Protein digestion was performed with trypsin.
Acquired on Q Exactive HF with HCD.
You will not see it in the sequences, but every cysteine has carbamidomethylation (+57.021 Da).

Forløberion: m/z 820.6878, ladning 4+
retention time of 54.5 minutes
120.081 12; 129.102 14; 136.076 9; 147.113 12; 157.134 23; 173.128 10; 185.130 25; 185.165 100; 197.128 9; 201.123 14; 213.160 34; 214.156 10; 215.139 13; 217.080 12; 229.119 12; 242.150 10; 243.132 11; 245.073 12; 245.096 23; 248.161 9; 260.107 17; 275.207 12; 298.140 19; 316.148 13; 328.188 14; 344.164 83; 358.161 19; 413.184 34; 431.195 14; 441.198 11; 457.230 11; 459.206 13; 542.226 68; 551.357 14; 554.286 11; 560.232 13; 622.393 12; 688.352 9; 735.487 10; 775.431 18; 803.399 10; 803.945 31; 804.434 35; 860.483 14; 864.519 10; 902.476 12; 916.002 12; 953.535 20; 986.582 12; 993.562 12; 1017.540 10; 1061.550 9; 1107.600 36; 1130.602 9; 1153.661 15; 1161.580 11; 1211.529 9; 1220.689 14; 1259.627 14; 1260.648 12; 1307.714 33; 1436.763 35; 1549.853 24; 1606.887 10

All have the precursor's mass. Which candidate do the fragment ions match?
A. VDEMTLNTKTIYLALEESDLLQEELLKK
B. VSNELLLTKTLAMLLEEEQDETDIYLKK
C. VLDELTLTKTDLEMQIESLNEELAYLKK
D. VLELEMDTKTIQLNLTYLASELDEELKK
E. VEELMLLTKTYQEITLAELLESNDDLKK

Answer: C (VLDELTLTKTDLEMQIESLNEELAYLKK). Matched b and y ions per candidate: 3 for A, 3 for B, 15 for C, 4 for D and 6 for E.

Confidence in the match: secure, 99%
Annotation:
185.165 a2
1107.600 y9
1436.763 y12
213.160 b2
1307.714 y11
1549.853 y13
358.161 int. LDE
775.431 y13^2
1220.689 y10
328.188 b3
129.102 y1-H2O
551.357 y4
459.206 int. DELT
622.393 y5
993.562 y8
147.113 y1
275.207 y2
457.230 b4
864.519 y7
136.076 imm(Y)